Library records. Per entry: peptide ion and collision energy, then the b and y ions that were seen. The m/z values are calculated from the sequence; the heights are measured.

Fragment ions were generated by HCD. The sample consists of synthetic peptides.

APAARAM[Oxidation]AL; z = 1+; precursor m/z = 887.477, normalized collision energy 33
(169.097;42) b2
(240.134;44) b3
(311.171;35) b4
(467.272;100) b5
(538.310;32) b6
(756.382;27) b8

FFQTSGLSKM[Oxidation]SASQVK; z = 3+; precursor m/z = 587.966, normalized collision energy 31
(147.113;100) y1
(246.181;28) y2
(295.144;38) b2
(461.272;14) y4
(491.255;28) y9++
(524.250;7) b4
(532.309;7) y5
(547.797;7) y10++
(572.279;5) b10++
(576.308;38) y11++
(615.795;5) b11++
(619.341;26) y6
(619.824;49) y12++
(670.348;98) y13++
(694.829;9) b13++
(734.377;83) y14++
(766.376;30) y7
(807.911;33) y15++
(981.503;21) y9
(1151.609;8) y11
(1238.641;6) y12

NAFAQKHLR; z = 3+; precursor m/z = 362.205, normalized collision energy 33
(175.119;91) y1
(186.087;9) b2
(213.135;19) y3++
(277.182;10) y4++
(288.203;44) y2
(376.730;44) y6++
(425.262;100) y3
(450.264;19) y7++
(455.748;7) b8++
(553.357;71) y4
(681.415;30) y5
(752.453;24) y6

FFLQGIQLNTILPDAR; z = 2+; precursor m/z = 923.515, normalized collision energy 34
(175.119;11) y1
(246.156;100) y2
(295.144;64) b2
(408.228;9) b3
(458.236;82) y4
(536.287;6) b4
(571.320;50) y5
(684.404;9) y6
(706.392;8) b6
(785.452;19) y7
(899.495;49) y8
(1012.579;51) y9
(1140.637;77) y10
(1253.721;21) y11
(1310.743;77) y12
(1438.801;26) y13

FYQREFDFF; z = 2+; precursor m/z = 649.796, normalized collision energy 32
(166.086;28) y1
(311.139;4) b2
(313.155;15) y2
(362.674;1) b5++
(428.182;1) y3
(436.208;1) b6++
(439.198;1) b3
(493.722;6) b7++
(595.299;5) b4
(724.341;8) b5
(860.394;6) y6
(871.410;7) b6
(986.437;100) b7
(988.452;18) y7
(1133.505;15) b8
(1151.516;9) y8

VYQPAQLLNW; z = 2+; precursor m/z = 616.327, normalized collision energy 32
(205.097;100) y1
(263.139;39) b2
(319.140;89) y2
(391.198;44) b3
(432.224;7) y3
(545.308;6) y4
(559.287;13) b5
(673.367;8) y5
(687.346;42) b6
(800.430;41) b7
(841.457;22) y7
(913.514;10) b8
(1027.557;11) b9